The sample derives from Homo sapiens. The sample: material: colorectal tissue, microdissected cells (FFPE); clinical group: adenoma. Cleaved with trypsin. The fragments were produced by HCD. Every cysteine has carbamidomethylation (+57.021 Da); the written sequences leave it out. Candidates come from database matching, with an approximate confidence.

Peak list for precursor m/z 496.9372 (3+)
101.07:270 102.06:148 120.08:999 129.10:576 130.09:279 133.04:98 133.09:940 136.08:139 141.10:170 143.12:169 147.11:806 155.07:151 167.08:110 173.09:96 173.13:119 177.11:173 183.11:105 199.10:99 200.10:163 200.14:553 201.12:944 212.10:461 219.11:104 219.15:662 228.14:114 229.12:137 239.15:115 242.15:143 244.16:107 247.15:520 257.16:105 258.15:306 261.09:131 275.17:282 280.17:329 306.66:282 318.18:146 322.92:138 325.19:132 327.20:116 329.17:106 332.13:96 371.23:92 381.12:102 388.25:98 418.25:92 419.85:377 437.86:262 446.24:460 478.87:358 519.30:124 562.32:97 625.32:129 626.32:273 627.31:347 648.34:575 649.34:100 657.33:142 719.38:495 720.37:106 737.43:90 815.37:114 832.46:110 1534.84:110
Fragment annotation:
  120.08 imm(F)
  147.11 y1
  219.15 a2
  129.10 y1-H2O
  648.34 y5
  247.15 b2
  719.38 y6
  446.24 b4
  258.15 y2-NH3
  275.17 y2
  130.09 y1-NH3
  101.07 imm(Q)
  102.06 imm(E)
  318.18 b3
  657.33 b6
  325.19 int(PNL)
  519.30 y4
  832.46 y7
  257.16 y2-H2O
  388.25 y3
  332.13 int(AEM)
  371.23 y3-NH3
Peptide: VFAQPNLAEMIQK
Estimated confidence: near certain, 99%
Mods: none
Monoisotopic mass: 1487.7806 Da
Precursor mass error: +6.1 ppm
Explained intensity: 46%
Protein match: Sphingomyelin phosphodiesterase 4 (SMPD4, Q9NXE4)
Protein positions: 511-523
Order taken from the database: V1-F2, P5-N6